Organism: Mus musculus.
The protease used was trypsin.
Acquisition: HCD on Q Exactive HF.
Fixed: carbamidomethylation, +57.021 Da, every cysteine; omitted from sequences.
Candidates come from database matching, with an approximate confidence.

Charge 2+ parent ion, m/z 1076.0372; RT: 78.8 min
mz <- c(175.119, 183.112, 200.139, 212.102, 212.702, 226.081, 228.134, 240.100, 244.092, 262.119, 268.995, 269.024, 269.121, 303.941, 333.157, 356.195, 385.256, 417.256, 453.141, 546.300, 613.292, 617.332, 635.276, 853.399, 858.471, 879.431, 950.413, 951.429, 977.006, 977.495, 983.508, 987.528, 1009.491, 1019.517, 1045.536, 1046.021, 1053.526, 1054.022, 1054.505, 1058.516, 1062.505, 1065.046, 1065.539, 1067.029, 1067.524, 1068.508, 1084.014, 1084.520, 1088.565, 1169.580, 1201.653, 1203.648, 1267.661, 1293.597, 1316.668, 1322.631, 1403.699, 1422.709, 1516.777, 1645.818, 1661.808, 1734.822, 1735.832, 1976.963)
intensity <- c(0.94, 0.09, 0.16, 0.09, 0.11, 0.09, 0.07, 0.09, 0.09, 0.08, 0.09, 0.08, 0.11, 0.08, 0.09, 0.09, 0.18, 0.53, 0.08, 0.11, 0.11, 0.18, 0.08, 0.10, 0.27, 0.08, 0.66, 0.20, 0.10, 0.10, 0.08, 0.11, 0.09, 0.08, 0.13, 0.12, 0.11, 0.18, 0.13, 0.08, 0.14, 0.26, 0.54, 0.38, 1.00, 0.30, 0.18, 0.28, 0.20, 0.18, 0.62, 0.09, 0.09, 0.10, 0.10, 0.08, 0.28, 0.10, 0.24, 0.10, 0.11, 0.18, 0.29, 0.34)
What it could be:
1. NLQQEISDLTEQIAEGGKR, carrying a sodium ion in place of a proton (+21.982 Da) at an undetermined site (90%)
Precursor neutral mass: 2150.060 Da
Peak assignments: 1067.524 = p-NH3(2+), 175.119 = y1, 950.413 = b8, 1201.653 = y11, 417.256 = y4, 1067.029 = p-H2O(2+), 1976.963 = b18, 1735.832 = b15 M+1, 1403.699 = y13, 858.471 = y8, 1516.777 = y14, 1088.565 = y10, 1734.822 = b15, 617.332 = y6, 200.139 = a2, 987.528 = y9, 546.300 = y5, 1293.597 = b11, 1316.668 = y12, 226.081 = internal EGG-H2O, 356.195 = b3, 244.092 = internal EGG, 635.276 = b5, 228.134 = b2